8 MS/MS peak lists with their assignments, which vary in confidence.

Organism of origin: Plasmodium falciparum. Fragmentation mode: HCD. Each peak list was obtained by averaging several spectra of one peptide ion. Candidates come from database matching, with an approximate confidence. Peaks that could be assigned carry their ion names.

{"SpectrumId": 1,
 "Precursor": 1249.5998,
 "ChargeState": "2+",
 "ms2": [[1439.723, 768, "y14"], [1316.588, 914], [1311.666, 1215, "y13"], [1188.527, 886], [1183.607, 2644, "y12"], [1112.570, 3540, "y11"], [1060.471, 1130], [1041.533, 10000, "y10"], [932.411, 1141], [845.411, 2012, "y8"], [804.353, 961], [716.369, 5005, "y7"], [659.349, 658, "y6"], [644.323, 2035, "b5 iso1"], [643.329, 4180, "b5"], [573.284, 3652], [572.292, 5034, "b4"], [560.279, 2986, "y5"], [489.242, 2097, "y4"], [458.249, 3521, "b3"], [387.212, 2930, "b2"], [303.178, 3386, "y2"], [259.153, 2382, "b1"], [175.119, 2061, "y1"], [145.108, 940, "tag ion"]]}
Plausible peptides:
1. [+144.1021]-NQANAC[+57.0215]QQQQAAPVEGVAGEQR	99%
Mods: an iTRAQ 4-plex tag on the N-terminus and carbamidomethylation on C6

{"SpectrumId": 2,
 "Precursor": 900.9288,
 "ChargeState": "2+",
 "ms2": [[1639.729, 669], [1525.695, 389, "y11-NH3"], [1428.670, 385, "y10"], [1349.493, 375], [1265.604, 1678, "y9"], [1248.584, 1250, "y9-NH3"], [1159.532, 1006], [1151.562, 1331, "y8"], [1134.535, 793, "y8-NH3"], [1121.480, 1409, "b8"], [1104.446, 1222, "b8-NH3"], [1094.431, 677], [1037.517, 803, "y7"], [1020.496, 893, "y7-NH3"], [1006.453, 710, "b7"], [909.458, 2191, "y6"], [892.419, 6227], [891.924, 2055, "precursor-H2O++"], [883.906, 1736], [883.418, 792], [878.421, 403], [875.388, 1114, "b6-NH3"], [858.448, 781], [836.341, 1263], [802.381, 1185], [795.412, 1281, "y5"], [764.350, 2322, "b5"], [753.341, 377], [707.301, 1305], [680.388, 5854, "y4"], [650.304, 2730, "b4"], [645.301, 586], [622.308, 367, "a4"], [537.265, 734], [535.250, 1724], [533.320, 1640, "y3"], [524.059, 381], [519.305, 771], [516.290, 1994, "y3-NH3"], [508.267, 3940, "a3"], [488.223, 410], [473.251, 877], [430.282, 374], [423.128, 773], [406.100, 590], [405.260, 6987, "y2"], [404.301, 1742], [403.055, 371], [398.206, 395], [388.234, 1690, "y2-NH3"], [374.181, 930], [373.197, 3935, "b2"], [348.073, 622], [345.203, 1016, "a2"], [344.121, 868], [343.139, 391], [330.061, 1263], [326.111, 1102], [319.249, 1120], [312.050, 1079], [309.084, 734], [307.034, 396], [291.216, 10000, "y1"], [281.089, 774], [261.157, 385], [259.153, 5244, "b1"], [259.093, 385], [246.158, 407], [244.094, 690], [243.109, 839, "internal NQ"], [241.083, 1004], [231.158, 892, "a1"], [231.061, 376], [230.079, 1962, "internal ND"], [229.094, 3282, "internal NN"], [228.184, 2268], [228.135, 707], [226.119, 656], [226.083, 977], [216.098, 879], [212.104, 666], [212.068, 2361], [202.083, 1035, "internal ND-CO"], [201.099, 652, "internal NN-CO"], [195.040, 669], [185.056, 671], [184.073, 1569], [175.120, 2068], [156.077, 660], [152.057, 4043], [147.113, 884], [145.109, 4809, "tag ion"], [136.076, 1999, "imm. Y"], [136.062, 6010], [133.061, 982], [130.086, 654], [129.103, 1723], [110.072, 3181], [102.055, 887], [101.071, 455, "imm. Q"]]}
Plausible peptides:
1. [+144.1021]-NNYNNQNDFQNK[+144.1021]	99%
Mods: an iTRAQ 4-plex tag on the N-terminus and an iTRAQ 4-plex tag on K12

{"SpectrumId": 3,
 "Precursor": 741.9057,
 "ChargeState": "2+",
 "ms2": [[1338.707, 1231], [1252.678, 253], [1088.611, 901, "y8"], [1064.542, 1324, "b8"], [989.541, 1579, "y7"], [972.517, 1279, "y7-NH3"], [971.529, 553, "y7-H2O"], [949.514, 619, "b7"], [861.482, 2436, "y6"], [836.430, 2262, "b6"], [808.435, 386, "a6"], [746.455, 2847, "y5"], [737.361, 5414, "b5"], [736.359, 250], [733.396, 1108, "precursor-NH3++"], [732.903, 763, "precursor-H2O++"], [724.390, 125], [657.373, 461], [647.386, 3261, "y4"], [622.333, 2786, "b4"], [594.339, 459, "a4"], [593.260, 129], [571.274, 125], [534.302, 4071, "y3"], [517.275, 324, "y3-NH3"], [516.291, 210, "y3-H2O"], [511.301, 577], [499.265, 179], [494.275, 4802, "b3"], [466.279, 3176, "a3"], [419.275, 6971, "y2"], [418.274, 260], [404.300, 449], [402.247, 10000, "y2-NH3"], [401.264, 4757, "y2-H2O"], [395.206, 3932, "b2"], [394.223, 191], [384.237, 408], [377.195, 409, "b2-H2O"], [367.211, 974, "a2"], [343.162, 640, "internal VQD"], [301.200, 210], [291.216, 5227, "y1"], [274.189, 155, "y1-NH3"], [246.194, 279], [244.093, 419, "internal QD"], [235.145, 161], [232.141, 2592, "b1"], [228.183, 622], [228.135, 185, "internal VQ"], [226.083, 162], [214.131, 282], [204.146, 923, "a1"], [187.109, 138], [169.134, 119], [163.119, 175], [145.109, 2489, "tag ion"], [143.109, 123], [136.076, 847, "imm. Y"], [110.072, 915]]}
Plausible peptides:
1. [+144.1021]-SYVQDVIDQK[+144.1021]	99%
Mods: an iTRAQ 4-plex tag on the N-terminus and an iTRAQ 4-plex tag on K10

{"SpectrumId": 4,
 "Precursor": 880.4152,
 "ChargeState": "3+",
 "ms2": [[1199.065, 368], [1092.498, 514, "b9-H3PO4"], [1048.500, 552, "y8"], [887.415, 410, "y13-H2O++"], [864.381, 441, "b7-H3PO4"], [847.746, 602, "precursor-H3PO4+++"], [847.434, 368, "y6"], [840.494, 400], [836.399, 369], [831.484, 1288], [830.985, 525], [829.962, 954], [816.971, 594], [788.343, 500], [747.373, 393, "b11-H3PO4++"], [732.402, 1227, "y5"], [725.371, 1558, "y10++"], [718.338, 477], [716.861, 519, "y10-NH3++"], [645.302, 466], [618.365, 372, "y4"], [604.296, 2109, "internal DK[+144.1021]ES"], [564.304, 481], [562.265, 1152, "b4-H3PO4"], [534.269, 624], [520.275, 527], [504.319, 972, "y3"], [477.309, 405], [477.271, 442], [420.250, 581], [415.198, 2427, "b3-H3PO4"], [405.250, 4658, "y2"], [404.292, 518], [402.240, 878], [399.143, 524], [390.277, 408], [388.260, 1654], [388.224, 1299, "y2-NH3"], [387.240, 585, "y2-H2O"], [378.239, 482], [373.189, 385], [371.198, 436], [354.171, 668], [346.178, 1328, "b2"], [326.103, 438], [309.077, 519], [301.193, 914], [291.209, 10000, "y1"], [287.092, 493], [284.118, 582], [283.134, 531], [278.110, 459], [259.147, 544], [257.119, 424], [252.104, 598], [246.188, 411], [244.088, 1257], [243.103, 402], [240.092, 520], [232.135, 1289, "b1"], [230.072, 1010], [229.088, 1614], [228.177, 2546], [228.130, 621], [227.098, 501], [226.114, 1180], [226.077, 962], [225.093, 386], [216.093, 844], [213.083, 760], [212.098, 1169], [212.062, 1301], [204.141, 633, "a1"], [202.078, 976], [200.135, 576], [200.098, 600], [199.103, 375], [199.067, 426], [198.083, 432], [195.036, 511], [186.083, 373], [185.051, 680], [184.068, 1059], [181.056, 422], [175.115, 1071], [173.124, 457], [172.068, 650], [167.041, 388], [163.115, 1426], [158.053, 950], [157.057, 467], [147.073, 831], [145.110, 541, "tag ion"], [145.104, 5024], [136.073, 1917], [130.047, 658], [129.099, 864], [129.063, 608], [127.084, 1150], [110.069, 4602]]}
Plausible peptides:
1. [+144.1021]-SNS[+79.9663]FTSNIDK[+144.1021]ESNDNNVNK[+144.1021]	75%
2. [+144.1021]-SNSFT[+79.9663]SNIDK[+144.1021]ESNDNNVNK[+144.1021]	10%
3. [+144.1021]-SNSFTS[+79.9663]NIDK[+144.1021]ESNDNNVNK[+144.1021]	10%
The doubt is over which residue is modified.

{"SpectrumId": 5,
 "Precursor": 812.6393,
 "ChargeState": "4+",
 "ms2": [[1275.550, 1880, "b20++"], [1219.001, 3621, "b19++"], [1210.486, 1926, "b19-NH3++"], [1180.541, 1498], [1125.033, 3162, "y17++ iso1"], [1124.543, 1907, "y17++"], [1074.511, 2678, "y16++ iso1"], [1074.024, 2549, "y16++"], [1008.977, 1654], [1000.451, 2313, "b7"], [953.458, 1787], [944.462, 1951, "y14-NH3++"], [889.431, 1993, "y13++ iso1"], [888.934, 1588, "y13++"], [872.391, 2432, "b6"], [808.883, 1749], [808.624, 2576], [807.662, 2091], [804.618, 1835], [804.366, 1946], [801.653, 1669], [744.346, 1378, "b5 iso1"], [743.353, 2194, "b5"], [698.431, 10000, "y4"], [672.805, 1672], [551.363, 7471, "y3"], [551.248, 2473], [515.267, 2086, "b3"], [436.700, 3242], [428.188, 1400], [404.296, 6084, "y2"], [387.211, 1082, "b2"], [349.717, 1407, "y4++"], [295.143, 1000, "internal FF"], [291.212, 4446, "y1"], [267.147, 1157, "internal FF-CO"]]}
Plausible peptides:
1. [+144.1021]-NQQNNEQTNQQNNQHNNDEIFFLK[+144.1021]	99%
Mods: an iTRAQ 4-plex tag on the N-terminus and an iTRAQ 4-plex tag on K24

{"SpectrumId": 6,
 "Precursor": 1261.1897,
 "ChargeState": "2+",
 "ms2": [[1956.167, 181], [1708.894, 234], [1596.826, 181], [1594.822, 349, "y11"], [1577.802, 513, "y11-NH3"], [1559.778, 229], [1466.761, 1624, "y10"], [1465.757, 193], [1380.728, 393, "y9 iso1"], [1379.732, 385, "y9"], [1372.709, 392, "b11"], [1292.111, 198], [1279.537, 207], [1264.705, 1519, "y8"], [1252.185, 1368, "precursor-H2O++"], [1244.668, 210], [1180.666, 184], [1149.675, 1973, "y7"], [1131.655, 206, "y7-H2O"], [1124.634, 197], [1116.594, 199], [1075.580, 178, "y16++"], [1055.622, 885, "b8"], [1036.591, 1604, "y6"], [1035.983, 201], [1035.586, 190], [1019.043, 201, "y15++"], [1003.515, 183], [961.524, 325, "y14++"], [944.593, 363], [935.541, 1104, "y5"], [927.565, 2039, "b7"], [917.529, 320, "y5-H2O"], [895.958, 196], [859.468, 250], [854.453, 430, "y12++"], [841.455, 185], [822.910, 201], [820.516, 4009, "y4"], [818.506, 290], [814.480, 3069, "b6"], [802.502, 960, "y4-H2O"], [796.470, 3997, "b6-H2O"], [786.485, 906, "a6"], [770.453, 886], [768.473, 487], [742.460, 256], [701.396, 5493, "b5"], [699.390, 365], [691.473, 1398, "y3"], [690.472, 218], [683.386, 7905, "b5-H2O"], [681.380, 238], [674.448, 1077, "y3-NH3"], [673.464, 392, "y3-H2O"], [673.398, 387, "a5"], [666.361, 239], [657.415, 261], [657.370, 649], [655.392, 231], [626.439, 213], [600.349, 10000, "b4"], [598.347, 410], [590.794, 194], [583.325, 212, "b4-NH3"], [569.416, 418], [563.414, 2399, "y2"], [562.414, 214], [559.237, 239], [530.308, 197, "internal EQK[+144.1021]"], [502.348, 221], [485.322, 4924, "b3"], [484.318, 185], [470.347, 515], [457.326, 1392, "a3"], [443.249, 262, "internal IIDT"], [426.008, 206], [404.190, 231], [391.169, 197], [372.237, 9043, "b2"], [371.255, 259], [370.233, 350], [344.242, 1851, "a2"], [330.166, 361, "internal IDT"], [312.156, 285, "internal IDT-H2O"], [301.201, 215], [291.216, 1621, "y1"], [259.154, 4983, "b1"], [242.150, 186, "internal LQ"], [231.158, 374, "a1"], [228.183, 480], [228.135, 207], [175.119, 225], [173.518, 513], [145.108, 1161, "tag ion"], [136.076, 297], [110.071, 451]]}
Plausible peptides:
1. [+144.1021]-NIIDTILQSDDITDEQK[+144.1021]K[+144.1021]	99%
Mods: an iTRAQ 4-plex tag on the N-terminus, an iTRAQ 4-plex tag on K17 and an iTRAQ 4-plex tag on K18

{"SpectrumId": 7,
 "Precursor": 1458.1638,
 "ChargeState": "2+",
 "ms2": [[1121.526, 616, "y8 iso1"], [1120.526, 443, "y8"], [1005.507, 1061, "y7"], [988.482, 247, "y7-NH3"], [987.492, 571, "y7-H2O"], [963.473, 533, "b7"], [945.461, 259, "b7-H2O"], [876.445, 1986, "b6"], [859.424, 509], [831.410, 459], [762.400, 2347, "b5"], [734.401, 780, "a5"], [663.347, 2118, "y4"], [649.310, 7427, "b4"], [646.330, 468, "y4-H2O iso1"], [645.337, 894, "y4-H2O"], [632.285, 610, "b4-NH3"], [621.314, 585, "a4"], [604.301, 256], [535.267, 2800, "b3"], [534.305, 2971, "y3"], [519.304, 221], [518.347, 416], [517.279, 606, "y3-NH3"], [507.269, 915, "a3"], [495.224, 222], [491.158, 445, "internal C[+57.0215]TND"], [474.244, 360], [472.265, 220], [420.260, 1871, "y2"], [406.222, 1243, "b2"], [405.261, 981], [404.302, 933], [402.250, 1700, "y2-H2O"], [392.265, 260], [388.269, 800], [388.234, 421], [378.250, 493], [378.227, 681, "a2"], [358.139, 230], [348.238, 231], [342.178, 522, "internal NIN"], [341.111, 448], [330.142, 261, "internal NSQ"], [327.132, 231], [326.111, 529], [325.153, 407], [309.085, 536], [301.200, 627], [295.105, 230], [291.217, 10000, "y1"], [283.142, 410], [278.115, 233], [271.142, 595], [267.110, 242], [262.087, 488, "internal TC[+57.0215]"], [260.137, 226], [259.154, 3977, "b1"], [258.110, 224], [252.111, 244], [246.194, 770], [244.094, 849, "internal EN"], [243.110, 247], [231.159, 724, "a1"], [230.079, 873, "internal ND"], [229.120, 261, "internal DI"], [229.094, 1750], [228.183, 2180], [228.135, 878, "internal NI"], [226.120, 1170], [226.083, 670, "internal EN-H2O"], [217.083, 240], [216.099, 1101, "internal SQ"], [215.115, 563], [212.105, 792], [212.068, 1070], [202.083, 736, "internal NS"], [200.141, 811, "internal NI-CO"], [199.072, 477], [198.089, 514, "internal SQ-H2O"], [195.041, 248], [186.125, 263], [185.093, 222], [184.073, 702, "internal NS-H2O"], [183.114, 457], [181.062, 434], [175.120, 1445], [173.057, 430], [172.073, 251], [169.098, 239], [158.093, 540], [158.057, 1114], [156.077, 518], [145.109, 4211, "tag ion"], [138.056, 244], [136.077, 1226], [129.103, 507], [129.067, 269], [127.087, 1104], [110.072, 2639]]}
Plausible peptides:
1. [+144.1021]-NFENINSQTC[+57.0215]TNDIDENVENEK[+144.1021]	99%
Mods: an iTRAQ 4-plex tag on the N-terminus, carbamidomethylation on C10 and an iTRAQ 4-plex tag on K22

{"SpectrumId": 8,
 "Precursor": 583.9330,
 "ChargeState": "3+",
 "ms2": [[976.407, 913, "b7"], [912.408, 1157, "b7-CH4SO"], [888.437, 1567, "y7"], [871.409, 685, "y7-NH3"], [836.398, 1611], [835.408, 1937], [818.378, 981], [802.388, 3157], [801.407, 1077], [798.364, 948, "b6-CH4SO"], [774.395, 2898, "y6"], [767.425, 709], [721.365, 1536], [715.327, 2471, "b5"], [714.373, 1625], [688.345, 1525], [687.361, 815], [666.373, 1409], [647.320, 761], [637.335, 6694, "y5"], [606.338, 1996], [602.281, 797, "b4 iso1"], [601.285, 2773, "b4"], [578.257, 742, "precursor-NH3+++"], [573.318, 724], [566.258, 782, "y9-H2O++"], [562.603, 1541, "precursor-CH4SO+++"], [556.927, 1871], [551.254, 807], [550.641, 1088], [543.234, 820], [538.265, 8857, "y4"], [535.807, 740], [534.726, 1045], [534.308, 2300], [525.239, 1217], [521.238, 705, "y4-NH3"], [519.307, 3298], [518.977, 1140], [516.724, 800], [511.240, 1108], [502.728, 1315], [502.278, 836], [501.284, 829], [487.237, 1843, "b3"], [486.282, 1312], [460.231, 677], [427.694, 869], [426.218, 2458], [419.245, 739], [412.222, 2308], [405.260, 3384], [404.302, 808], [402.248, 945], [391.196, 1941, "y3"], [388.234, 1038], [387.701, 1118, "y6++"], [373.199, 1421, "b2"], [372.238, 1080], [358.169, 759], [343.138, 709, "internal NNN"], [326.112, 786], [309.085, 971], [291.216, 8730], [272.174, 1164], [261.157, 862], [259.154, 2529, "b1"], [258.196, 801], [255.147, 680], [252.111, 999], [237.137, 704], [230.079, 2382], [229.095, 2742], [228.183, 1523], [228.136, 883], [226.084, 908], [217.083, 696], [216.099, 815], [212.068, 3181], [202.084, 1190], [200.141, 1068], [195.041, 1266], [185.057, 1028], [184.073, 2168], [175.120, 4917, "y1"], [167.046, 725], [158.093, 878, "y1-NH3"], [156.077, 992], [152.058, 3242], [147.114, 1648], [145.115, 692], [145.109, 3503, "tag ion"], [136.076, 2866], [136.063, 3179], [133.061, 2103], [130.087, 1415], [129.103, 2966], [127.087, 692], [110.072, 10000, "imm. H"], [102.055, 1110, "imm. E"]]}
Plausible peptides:
1. [+144.1021]-NNNNNM[+15.9949]NHVFSER	99%
Mods: an iTRAQ 4-plex tag on the N-terminus and oxidation on M6